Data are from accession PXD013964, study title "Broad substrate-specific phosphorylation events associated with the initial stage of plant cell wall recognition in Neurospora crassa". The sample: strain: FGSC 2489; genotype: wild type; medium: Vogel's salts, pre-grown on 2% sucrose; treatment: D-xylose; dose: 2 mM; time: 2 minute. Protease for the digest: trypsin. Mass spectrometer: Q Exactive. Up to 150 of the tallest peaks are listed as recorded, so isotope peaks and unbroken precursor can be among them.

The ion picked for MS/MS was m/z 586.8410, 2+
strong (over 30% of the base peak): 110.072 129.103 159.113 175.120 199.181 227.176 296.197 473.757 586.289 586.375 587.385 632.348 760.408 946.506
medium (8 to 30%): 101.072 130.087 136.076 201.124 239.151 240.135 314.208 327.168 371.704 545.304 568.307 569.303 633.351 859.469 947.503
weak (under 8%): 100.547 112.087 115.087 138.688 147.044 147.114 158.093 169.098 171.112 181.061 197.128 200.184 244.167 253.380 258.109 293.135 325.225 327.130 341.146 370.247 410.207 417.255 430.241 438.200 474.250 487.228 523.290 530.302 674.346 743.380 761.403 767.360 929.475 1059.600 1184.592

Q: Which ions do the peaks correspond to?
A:
101.072,imm(Q)
112.087,imm(R-17)
158.093,y1-17
175.120,y1
199.181,a2
200.184,a2 M+1
201.124,internal LS
227.176,b2
296.197,b3-18
314.208,b3
371.704,y6-18^2
417.255,y3
430.241,y7^2
473.757,y8^2
530.302,y9^2
632.348,y5
633.351,y5 M+1
743.380,y6-17
760.408,y6
859.469,y7
929.475,y8-17
946.506,y8
947.503,y8 M+1
1059.600,y9

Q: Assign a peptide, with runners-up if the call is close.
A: LLSVQSQNKR
Estimated confidence: 99%

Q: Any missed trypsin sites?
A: Yes: after K9 (1 in all).

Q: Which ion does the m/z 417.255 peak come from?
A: m/z 417.255 is y3: the last 3 residues (NKR), charge 1+.

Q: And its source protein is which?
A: Clathrin heavy chain (NCU02510, Q7SHV2), residues 1460 to 1469.